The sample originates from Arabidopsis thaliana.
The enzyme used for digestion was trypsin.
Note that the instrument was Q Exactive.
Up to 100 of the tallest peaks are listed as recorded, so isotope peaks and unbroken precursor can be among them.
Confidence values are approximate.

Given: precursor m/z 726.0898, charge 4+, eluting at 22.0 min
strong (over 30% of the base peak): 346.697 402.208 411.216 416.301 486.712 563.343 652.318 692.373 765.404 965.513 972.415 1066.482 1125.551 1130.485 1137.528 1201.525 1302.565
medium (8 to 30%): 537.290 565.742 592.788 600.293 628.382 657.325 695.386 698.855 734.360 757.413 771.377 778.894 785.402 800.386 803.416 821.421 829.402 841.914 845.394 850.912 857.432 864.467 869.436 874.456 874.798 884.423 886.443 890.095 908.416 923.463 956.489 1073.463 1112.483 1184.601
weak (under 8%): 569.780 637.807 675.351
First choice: SQAETGEIKGHYLNATAGTC[Trioxidation]EEM[Oxidation]IKR
Certainty: 20%
Other contenders: SQAETGEIKGHYLNATAGTC[Trioxidation]EEM[Oxidation]LKR, probability 20%; something else, probability 60%
Neutral mass: 2900.330 Da
Annotation, taking the likeliest candidate: 416.301 y3; 563.343 y4; 692.373 y5; 346.697 y5^2; 821.421 y6; 411.216 y6^2; 972.415 y7; 486.712 y7^2; 1073.463 y8; 1130.485 y9; 565.742 y9^2; 1201.525 y10; 1302.565 y11; 829.402 y22^3; 569.780 b11^2; 800.386 b15^2; 850.912 b16^2; 886.443 b17^2; 628.382 y5-64; 675.351 y5-17; 803.416 y6-18; 402.208 y6-18^2; 908.416 y7-64; 1066.482 y9-64; 1112.483 y9-18; 1137.528 y10-64; 698.855 b13-18^2; 841.914 b16-18^2